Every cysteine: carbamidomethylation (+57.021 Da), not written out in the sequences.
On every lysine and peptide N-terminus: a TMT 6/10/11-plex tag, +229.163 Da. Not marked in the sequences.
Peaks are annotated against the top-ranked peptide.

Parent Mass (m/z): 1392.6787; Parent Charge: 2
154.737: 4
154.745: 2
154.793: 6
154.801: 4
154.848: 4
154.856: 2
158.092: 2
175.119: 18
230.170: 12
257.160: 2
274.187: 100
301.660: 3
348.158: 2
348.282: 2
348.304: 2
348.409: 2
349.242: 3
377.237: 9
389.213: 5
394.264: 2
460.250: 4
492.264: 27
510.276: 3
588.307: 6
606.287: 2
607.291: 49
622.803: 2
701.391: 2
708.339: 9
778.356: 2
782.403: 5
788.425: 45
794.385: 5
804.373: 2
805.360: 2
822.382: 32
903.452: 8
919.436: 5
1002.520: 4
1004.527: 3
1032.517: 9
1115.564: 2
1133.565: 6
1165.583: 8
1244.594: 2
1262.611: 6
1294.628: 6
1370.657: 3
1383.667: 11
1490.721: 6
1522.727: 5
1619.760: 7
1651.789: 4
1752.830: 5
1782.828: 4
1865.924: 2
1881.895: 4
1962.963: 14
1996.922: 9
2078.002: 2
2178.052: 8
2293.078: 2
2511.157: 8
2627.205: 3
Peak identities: 175.12 y1; 274.19 y2; 389.21 y3; 460.25 y4; 588.31 y5; 701.39 y6; 788.43 y7; 903.45 y8; 1002.52 y9; 1165.58 y10; 1294.63 y11; 1522.73 y13; 1651.79 y14; 1752.83 y15; 1865.92 y16; 1962.96 y17; 2178.05 y19; 2293.08 y20; 377.24 b1; 492.26 b2; 607.29 b3; 708.34 b4; 822.38 b5; 919.44 b6; 1032.52 b7; 1133.57 b8; 1262.61 b9; 1490.72 b11; 1619.76 b12; 1782.83 b13; 1881.90 b14; 1996.92 b15; 2511.16 b20; 158.09 y1-NH3; 257.16 y2-NH3; 804.37 b5-H2O; 805.36 b5-NH3; 1115.56 b8-H2O; 1244.59 b9-H2O; 349.24 a1; 794.39 a5; 1004.53 a7; 1383.67 prec-H2O++; 230.17 tag ion
Putative peptide: FDDTNPLTEEVEYVDSIQADVR
How sure: 99%
Modifications: only the fixed ones; Calculated monoisotopic mass: 2783.3340 Da; Share of listed intensity explained: 90%; Cleavages seen: 20 of 21; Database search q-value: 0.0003; Taxon: Oceanidesulfovibrio marinus; Measured neutral mass: 2783.343 Da

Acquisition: The sample under study is from Oceanidesulfovibrio marinus. Conditions of this sample: run type: fraction series; strain: CS1; material: cells. The digestion used trypsin. Fragmentation was carried out by HCD, with Q Exactive Plus as the instrument.